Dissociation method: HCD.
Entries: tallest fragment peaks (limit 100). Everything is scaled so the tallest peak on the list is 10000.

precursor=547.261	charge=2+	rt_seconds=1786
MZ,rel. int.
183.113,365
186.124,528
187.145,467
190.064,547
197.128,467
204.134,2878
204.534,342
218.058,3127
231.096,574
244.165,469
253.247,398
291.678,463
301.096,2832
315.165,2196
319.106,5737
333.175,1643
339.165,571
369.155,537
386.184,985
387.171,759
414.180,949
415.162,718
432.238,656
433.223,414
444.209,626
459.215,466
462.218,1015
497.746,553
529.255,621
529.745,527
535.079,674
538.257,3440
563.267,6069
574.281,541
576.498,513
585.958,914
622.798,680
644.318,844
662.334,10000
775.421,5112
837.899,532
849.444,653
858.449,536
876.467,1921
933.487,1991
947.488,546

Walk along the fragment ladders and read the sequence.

Precursor m/z = 547.261, charge = 2+, neutral mass = 1092.507 Da.

y series, C-terminal residue first, counted from water plus a proton (19.018):
y2 204.134: +185.116 = maybe G + K; order not shown
y3 333.175: +129.041 = E
y4 462.218: +129.043 = E
y5 563.267: +101.049 = T
y6 662.334: +99.067 = V
y7 775.421: +113.087 = L/I
y8 876.467: +101.046 = T
y9 933.487: +57.020 = G
Gap between the last y ion and the whole peptide (MH+): 160.03 = C(+57.02)

b fragments, read from the N-terminus, starting with one proton (1.007):
b2 218.058: +217.051 = maybe C(+57.02) + G; order not shown
b3 319.106: +101.048 = T

So far the sequence reads C[+57.0215]GTLVTEE[185.116], with masses in place of the unread parts. Any L could be I.

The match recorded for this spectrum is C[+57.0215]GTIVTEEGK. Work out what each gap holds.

185.116: GK, 185.116 by calculation
Calculated mass 1092.512 Da; observed 1092.507 Da.

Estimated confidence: near certain, 99%
Assignments: 186.124 (y2-H2O), 190.064 (a2), 204.134 (y2), 218.058 (b2), 231.096 (internal TE), 301.096 (b3-H2O), 315.165 (y3-H2O), 319.106 (b3), 333.175 (y3), 414.180 (b4-H2O), 444.209 (y4-H2O), 462.218 (y4), 538.257 (parent-H2O²⁺), 563.267 (y5), 644.318 (y6-H2O), 662.334 (y6), 775.421 (y7), 858.449 (y8-H2O), 876.467 (y8), 933.487 (y9)